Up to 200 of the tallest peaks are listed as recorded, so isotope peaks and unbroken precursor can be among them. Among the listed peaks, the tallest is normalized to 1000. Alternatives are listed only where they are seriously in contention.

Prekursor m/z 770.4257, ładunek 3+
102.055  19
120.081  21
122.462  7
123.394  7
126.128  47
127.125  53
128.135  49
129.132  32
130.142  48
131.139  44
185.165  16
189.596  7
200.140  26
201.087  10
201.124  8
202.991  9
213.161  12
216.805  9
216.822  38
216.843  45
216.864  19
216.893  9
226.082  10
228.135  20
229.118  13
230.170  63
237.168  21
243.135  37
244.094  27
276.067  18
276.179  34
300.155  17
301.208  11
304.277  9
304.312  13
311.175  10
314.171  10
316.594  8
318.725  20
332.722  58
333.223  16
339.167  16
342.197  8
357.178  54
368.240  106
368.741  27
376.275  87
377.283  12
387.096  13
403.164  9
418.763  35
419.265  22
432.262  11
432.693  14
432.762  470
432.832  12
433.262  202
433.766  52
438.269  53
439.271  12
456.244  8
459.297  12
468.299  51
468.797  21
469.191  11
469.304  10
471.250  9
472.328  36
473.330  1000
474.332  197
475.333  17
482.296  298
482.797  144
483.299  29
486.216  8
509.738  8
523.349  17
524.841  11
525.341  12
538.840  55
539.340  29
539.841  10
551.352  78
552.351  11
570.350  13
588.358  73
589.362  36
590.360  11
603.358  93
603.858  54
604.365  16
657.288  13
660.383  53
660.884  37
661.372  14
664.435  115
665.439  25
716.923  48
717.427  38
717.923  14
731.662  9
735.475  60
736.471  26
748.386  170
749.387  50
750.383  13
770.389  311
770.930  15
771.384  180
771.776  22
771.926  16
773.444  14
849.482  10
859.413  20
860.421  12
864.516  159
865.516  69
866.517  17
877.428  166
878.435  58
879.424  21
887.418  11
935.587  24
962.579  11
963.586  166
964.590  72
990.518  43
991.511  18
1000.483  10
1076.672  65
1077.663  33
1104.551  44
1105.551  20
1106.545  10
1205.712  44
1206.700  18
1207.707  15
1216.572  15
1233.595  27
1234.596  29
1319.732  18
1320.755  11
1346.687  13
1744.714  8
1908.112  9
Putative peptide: [+229.1629]-AHLLAEVIENLEC[+57.0215]DPK[+229.1629] - 0.99
Formula: C96[13C]8H171N23[15N]2O31S
Mass error: +2.2 ppm
Explained intensity: 80%
Bonds covered: 15 of 15
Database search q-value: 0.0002
Species: Rattus norvegicus
Order taken from the database: none
Matched peaks:
102.055  imm E
126.128  tag reporter
127.125  tag reporter
128.135  tag reporter
129.132  tag reporter
130.142  tag reporter
131.139  tag reporter
185.165  int VI-CO
200.140  int NL-CO
201.087  int AE
201.124  int EV-CO
213.161  int VI
226.082  int EN-H2O
228.135  int NL
229.118  int EV
230.170  cleaved tag
237.168  y_2++
243.135  int IE
244.094  int EN
276.067  int C[+57.0215]D
276.179  b_3++
300.155  int AEV
301.208  b_1
314.171  int LAE
332.722  b_4++
333.223  b_4++ iso1
339.167  int IEN-H2O
357.178  int IEN
368.240  b_5++
368.741  b_5++ iso1
376.275  y_1
403.164  int LEC[+57.0215]
432.762  b_6++
433.262  b_6++ iso1
433.766  b_6++ iso2
438.269  b_2
439.271  b_2 iso1
456.244  int VIEN
471.250  int EVIE
473.330  y_2
474.332  y_2 iso1
475.333  y_2 iso2
482.296  b_7++
482.797  b_7++ iso1
483.299  b_7++ iso2
538.840  b_8++
539.340  b_8++ iso1
539.841  b_8++ iso2
551.352  b_3
552.351  b_3 iso1
570.350  y_3-H2O
588.358  y_3
589.362  y_3 iso1
590.360  y_3 iso2
603.358  b_9++
603.858  b_9++ iso1
604.365  b_9++ iso2
660.383  b_10++
660.884  b_10++ iso1
664.435  b_4
665.439  b_4 iso1
716.923  b_11++
717.427  b_11++ iso1
717.923  b_11++ iso2
735.475  b_5
748.386  y_4
749.387  y_4 iso1
859.413  y_5-H2O
860.421  y_5-H2O iso1
864.516  b_6
865.516  b_6 iso1
866.517  b_6 iso2
877.428  y_5
878.435  y_5 iso1
935.587  a_7
963.586  b_7
964.590  b_7 iso1
990.518  y_6
1076.672  b_8
1104.551  y_7
1105.551  y_7 iso1
1106.545  y_7 iso2
1205.712  b_9
1216.572  y_8-NH3
1233.595  y_8
1234.596  y_8 iso1
1346.687  y_9

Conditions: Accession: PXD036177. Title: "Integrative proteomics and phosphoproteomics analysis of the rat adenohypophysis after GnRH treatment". The sample was obtained from Rattus norvegicus. Conditions of this sample: material: adenohypophysis; multiplexed conditions: negative control and GnRH (gonadorelin) treated. Enzyme: trypsin. For these measurements the instrument was Q Exactive HF and fragmentation was done by HCD.